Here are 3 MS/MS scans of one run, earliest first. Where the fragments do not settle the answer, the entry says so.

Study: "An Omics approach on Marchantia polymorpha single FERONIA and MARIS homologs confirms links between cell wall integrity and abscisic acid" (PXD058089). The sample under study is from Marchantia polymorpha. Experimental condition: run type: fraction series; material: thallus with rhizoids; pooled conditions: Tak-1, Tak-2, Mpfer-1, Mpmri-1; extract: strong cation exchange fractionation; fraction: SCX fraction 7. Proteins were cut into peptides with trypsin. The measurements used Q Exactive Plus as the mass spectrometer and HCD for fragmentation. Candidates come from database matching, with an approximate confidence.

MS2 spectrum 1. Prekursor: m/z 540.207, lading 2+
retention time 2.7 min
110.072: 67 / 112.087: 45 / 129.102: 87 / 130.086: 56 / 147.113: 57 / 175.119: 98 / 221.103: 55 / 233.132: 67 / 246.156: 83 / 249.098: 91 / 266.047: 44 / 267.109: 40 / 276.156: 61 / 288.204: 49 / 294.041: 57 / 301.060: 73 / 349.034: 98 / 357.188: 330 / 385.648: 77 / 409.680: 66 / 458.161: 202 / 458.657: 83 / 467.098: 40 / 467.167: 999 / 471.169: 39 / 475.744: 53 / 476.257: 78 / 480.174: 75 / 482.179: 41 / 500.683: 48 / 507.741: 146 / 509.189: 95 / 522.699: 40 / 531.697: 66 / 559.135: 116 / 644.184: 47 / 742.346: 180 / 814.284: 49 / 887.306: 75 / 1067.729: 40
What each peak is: nothing assigned
ID: no peptide assigned

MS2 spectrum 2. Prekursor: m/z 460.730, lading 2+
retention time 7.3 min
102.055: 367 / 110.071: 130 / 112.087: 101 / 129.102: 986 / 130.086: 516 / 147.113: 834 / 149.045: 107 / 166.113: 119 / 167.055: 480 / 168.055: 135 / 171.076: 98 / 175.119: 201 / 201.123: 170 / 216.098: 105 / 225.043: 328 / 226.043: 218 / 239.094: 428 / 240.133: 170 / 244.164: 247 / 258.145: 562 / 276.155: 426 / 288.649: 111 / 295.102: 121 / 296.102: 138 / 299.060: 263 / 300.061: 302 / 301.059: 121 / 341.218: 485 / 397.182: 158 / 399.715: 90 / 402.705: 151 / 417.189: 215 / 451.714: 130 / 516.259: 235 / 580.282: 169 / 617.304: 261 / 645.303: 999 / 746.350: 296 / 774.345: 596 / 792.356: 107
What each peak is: y1 +K at 147.113, y2 +E at 276.155, b3 +RME at 417.189, b4 +V at 516.259, b5 +E at 645.303, b6 +E at 774.345, y1-H2O at 129.102, y1-NH3 at 130.086, y2-H2O at 258.145, a5 at 617.304, a6 at 746.350, immonium E at 102.055, immonium R-NH3 at 112.087
ID: RMEVEEK (prob. 75%)

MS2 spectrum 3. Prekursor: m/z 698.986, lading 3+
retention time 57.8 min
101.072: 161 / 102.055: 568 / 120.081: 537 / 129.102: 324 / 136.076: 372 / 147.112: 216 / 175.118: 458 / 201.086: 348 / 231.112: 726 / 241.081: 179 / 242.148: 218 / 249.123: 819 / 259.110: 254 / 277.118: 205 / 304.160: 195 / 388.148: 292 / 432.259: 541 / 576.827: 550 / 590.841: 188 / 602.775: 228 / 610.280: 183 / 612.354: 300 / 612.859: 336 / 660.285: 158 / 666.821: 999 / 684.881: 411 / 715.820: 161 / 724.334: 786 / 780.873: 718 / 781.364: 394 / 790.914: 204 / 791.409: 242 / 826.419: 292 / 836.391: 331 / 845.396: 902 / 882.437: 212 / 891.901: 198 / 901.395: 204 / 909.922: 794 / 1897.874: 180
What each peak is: y1 +K at 147.112, y3 +ER at 432.259, y9^2 at 610.280, y10^2 +I at 666.821, y11^2 +D at 724.334, y12^2 +L at 780.873, y13^2 +E at 845.396, y14^2 +E at 909.922, b2 +EF at 277.118, y1-H2O at 129.102, y11-NH3^2 at 715.820, y13-H2O^2 at 836.391, b2-H2O at 259.110, b3-H2O at 388.148, a1 at 102.055, a2 at 249.123, immonium F at 120.081
ID: EFEELDIREEEEDERK (prob. 99%)